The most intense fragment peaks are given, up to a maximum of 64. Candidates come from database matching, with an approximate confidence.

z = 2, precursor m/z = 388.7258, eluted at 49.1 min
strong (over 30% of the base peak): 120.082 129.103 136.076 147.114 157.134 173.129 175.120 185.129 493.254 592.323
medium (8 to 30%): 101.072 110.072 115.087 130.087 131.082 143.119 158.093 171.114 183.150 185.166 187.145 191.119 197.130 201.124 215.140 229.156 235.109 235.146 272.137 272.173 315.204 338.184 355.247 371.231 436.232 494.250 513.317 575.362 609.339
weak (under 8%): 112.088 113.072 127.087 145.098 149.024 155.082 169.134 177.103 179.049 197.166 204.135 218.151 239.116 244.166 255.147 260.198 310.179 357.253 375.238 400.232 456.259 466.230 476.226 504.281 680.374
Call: ALVGFNR
Certainty: 98%
Runners-up: none close
Chemical formula: C35H57N11O9
Precursor mass error: +3.8 ppm
Matched intensity: 37%
Backbone bonds with an ion: 4 of 6
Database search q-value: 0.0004
Source protein: Amidophosphoribosyltransferase (ADE4, A0A1D8PE37)
Species: Candida albicans
Observed mass: 775.437 Da
Peak identities:
| m/z | ion |
|---|---|
| 112.088 | imm(R-NH3) |
| 120.082 | imm(F) |
| 157.134 | a2 |
| 158.093 | y1-NH3 |
| 175.120 | y1 |
| 185.129 | b2 |
| 272.137 | y2-NH3 |
| 436.232 | y3 |
| 476.226 | y4-NH3 |
| 493.254 | y4 |
| 592.323 | y5 |

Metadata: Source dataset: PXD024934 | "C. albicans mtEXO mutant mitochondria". Derived from Candida albicans. Isolated mitochondria; filter-aided sample preparation with trypsin digestion on 30 kDa spin filters; LC-MS/MS on an LTQ Orbitrap Elite. Enzyme used for proteolysis: trypsin. MS2 spectra: HCD, acquired on LTQ Orbitrap Elite.